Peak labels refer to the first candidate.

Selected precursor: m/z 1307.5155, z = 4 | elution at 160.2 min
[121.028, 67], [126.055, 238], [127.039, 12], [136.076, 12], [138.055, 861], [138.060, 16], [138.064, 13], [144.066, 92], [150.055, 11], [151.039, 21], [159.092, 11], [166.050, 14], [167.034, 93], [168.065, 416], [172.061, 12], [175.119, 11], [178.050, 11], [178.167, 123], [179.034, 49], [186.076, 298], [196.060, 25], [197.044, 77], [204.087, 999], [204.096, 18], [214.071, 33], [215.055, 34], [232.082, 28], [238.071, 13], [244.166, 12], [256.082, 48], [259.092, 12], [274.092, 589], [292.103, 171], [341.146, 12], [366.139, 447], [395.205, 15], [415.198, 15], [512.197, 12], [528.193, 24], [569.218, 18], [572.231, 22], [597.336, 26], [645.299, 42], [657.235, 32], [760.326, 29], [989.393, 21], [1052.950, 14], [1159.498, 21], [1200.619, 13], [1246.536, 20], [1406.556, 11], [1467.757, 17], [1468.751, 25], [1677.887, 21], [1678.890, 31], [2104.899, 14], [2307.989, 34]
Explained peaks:
- 175.119: y1
- 395.205: y3
- 645.299: y5
- 760.326: y6
- 989.393: y8
- 1159.498: y10
- 1246.536: y11
- 1406.556: y12
- 415.198: b3
- 138.055: ox HexNAc fragment
- 144.066: ox HexNAc fragment
- 168.065: ox HexNAc-2H2O
- 186.076: ox HexNAc-H2O
- 204.087: ox HexNAc
- 274.092: ox NeuAc-H2O
- 292.103: ox NeuAc
- 366.139: ox HexHexNAc
- 512.197: ox HexHexNAcFuc
- 528.193: ox Hex2HexNAc
- 657.235: ox HexHexNAcNeuAc
- 1052.950: Y0^2
- 2104.899: Y0
- 2307.989: Y1
- 136.076: immonium Y
- 159.092: immonium W
First choice: LDWLGN(HexNAc7Hex6Fuc1NeuAc2)C(cam)SGLNDDSYGYR
Confidence in the match: 90%
Modifications: an N-glycan of composition HexNAc7Hex6Fuc1NeuAc2 on N6 and carbamidomethylation on C7
Chemical formula: C210H324N34O117S
Mass error: +3.1 ppm
From protein: Sodium/potassium-transporting ATPase subunit beta-1 (Atp1b1, P14094)

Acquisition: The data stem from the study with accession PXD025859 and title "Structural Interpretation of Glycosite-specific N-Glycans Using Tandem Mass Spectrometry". Sample details: organism: Mus musculus; material: brain; treatment: untreated; extract: C18 desalting, MAX then HILIC glycopeptide enrichment. Enzyme: trypsin. Tandem mass spectra were obtained on Orbitrap Fusion Lumos by means of HCD fragmentation.